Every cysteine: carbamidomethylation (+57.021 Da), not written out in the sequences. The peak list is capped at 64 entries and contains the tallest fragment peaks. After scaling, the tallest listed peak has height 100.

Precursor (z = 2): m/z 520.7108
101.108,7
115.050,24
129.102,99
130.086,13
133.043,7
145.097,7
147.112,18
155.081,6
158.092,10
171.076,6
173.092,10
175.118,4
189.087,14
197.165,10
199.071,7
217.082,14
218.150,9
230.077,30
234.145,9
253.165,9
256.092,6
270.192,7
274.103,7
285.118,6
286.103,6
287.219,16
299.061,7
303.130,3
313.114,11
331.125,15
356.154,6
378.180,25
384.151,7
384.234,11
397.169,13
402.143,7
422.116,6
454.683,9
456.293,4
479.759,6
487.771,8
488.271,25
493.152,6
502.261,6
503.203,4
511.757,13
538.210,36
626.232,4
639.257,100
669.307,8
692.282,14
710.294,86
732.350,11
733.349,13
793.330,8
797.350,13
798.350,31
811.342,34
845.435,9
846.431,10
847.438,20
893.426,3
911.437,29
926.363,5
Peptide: GGDTATCCAK
Probability correct: 99%
Modifications: only the fixed ones; Calculated monoisotopic mass: 1039.4063 Da; Mass error: +0.7 ppm; Matched intensity: 67%; Precursor neutral mass: 1039.407 Da
Peak assignments:
101.108,7 Imm-K
115.050,24 b2
129.102,99 y1-18
130.086,13 y1-17
133.043,7 Imm-C(cam)
145.097,7 int(TA-28)
147.112,18 y1
155.081,6 int(TA-18)
158.092,10 n/a
171.076,6 n/a
173.092,10 int(TA)
175.118,4 n/a
189.087,14 int(DT-28)
197.165,10 n/a
199.071,7 int(DT-18)
217.082,14 int(DT)
218.150,9 y2
230.077,30 b3
234.145,9 n/a
253.165,9 n/a
256.092,6 int(GDT-18)
270.192,7 n/a
274.103,7 int(GDT)
285.118,6 n/a
286.103,6 n/a
287.219,16 n/a
299.061,7 n/a
303.130,3 a4
313.114,11 b4-18
331.125,15 b4
356.154,6 n/a
378.180,25 y3
384.151,7 b5-18
384.234,11 n/a
397.169,13 y7-18^2
402.143,7 n/a
422.116,6 int(TCC)
454.683,9 y8-18^2
456.293,4 n/a
479.759,6 n/a
487.771,8 n/a
488.271,25 n/a
493.152,6 int(ATCC)
502.261,6 n/a
503.203,4 b6
511.757,13 n/a
538.210,36 y4
626.232,4 n/a
639.257,100 y5
669.307,8 n/a
692.282,14 y6-18
710.294,86 y6
732.350,11 n/a
733.349,13 n/a
793.330,8 y7-18
797.350,13 n/a
798.350,31 n/a
811.342,34 y7
845.435,9 n/a
846.431,10 n/a
847.438,20 n/a
893.426,3 n/a
911.437,29 n/a
926.363,5 y8

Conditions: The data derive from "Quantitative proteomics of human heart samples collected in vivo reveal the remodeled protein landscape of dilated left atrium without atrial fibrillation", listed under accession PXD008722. Sample organism: Homo sapiens. Sample conditions: material: right atrium biopsy; clinical group: mitral valve regurgitation; fraction: 11. The proteins had been digested by trypsin. Acquisition: HCD on Q Exactive.